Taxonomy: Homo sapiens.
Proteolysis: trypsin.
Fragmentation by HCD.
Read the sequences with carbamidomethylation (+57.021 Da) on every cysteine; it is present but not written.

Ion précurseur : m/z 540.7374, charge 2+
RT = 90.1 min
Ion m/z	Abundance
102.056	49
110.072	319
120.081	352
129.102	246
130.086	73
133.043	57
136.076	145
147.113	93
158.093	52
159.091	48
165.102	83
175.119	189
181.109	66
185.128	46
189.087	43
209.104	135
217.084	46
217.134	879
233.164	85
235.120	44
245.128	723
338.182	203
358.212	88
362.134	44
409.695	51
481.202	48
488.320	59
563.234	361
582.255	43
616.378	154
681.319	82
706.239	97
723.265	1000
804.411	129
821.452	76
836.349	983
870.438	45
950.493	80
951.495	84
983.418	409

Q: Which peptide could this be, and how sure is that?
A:
1. PFICGNCGR - confident, 99%

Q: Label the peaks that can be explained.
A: y_1 +R = 175.119 | y_5 = 563.234 | y_6 +C = 723.265 | y_6++ = 362.134 | y_7 +I = 836.349 | y_8 +F = 983.418 | b_2 +PF = 245.128 | b_3 +I = 358.212 | y_1-NH3 = 158.093 | y_6-NH3 = 706.239 | a_2 = 217.134 | F immonium = 120.081 | C(cam) immonium = 133.043

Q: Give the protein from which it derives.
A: DNA-binding protein REPIN1 (REPIN1, Q9BWE0), residues 176 to 184.

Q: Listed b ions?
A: b2 and b3.

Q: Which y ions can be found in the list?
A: y1, y5, y6, y7 and y8.